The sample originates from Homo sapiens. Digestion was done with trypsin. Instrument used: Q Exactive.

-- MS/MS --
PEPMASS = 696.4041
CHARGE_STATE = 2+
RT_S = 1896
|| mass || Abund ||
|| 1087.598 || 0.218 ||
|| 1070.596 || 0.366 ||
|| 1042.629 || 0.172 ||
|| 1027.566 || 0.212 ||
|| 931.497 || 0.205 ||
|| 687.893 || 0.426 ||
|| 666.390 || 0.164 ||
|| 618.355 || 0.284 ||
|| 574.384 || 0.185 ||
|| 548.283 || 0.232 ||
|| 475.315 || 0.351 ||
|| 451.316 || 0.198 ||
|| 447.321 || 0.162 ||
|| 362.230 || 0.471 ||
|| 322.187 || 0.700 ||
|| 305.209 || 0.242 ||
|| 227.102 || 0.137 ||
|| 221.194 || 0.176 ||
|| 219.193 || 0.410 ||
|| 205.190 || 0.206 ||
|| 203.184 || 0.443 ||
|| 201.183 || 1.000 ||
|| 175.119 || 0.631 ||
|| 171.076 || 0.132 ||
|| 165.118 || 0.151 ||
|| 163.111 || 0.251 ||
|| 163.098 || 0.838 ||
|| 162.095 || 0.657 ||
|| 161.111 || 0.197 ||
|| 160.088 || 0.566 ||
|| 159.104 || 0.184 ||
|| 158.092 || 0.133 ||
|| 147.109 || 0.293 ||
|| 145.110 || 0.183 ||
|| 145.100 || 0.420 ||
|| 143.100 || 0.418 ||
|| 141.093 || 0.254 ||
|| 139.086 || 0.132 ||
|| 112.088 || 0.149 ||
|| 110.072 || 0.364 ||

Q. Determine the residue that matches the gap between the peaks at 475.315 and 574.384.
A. With a residue mass of 99.068, valine (V) matches the gap of 99.069.

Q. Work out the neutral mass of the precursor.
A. Applying (m/z − 1.00728) × 2 yields 1390.794 Da.

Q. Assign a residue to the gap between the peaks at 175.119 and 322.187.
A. Gap of 147.068 observed, consistent with residue mass 147.068 for phenylalanine (F).

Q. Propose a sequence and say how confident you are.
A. [iTRAQ8plex]-GLVGGRPEFR, 0.99

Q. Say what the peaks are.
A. immonium R-NH3 (112.088), y_1-NH3+ (158.092), y_1+ (175.119), y_2+ (322.187), b_1+ (362.230), a_2+ (447.321), b_2+ (475.315), y_4+ (548.283), b_3+ (574.384), p-NH3++ (687.893)

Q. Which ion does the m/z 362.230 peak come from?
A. What appears at m/z 362.230 is b_1+, namely the first residue (G), charge 1+.